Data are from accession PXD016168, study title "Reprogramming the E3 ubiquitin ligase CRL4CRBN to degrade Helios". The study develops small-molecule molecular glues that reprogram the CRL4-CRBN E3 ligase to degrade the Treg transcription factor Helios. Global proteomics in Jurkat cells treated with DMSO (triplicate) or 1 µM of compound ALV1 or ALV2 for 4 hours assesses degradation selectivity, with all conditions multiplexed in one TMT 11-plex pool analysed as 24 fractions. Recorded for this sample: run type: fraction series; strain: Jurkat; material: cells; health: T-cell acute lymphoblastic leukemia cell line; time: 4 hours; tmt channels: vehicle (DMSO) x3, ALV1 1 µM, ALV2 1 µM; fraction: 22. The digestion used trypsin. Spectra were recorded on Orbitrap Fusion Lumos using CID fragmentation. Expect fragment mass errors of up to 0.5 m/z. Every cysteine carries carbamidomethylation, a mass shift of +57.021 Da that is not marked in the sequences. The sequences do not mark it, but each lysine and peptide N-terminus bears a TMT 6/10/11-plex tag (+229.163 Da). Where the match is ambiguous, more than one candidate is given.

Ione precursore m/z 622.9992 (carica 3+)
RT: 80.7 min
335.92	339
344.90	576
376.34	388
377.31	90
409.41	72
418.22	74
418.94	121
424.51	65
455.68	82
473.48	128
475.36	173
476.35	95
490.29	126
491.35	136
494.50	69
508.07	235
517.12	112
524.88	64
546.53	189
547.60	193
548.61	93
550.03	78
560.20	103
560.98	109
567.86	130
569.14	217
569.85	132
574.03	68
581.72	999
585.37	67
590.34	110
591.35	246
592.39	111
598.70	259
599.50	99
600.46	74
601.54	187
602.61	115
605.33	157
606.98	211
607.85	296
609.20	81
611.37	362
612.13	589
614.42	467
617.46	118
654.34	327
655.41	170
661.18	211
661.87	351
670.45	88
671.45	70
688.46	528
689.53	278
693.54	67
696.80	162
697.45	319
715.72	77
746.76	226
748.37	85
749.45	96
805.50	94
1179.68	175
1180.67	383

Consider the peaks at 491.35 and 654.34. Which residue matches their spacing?
The match is tyrosine (Y): gap 162.99, residue mass 163.06.

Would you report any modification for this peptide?
Yes, the following: oxidation on M2.

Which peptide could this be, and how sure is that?
NM(ox)YPPPSFPTNK
Confidence in the match: firm

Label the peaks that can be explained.
344.90 -> y4 2+ | 688.46 -> y4 | 376.34 -> y1 | 654.34 -> b3 | 591.35 -> y3 | 1179.68 -> b8 | 655.41 -> b3 13C | 491.35 -> b2 | 473.48 -> b6 2+ | 490.29 -> y2 | 517.12 -> b7 2+ | 592.39 -> y3 13C | 590.34 -> b8 2+ | 377.31 -> y1 13C | 670.45 -> y4-H2O | 550.03 -> y8-H2O 2+ | 418.22 -> y5 2+

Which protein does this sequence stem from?
Pogo transposable element with ZNF domain (POGZ, Q7Z3K3), residues 872 to 883.

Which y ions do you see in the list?
y1, y2, y3, y4 and y5.